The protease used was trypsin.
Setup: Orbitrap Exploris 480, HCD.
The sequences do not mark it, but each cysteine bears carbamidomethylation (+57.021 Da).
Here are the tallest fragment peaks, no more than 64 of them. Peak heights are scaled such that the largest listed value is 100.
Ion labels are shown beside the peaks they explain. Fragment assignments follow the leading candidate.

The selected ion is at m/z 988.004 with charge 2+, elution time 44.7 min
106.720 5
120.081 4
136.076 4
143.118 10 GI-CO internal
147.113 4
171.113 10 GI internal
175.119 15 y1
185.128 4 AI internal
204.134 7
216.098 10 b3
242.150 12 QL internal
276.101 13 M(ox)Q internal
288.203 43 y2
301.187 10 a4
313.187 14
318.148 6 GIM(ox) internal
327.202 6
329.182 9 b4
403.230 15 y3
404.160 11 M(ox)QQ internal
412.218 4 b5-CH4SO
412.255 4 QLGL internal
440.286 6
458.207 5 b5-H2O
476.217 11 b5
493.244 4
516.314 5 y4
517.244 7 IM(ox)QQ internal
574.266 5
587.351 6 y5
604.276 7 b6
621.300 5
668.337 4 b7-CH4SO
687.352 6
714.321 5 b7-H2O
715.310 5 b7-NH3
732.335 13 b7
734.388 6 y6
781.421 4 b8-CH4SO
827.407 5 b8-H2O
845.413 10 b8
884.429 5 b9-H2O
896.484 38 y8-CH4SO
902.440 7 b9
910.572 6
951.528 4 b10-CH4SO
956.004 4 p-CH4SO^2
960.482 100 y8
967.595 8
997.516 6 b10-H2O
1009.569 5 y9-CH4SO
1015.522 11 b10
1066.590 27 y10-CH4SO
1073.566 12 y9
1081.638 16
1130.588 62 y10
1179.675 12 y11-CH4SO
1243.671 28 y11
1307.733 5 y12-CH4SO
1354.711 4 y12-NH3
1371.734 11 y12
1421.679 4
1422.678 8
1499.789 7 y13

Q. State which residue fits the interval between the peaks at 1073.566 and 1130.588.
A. The residue mass of glycine (G) is 57.021, which matches the gap of 57.022.

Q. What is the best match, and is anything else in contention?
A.
- SAGIM(ox)QQLGLPEM(ox)AIDIR (prob. 0.99)

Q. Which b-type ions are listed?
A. b3, b4, b5, b6, b7, b8, b9 and b10.

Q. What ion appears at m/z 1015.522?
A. m/z 1015.522 represents b10, namely the first 10 residues (SAGIMQQLGL), charge 1+.

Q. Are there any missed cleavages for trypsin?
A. None.

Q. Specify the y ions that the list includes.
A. y1, y2, y3, y4, y5, y6, y8, y9, y10, y11, y12 and y13.